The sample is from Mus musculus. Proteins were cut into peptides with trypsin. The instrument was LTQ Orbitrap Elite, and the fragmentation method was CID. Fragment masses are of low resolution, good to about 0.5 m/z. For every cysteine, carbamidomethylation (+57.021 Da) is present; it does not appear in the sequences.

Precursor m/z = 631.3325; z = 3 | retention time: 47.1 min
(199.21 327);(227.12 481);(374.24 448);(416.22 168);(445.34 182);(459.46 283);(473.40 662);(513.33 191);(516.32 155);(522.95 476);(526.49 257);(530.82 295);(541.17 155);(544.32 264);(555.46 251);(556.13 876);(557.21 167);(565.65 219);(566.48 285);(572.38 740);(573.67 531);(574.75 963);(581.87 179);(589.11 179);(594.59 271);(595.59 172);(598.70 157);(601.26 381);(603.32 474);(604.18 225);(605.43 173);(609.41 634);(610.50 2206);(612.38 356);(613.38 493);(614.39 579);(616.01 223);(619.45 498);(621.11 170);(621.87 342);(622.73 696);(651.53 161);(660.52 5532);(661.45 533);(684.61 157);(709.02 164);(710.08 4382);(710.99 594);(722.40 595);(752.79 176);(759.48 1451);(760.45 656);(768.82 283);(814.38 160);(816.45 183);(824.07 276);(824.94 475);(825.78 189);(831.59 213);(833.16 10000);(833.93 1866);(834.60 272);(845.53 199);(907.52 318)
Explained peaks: no ion series assigned
Peptide: unassigned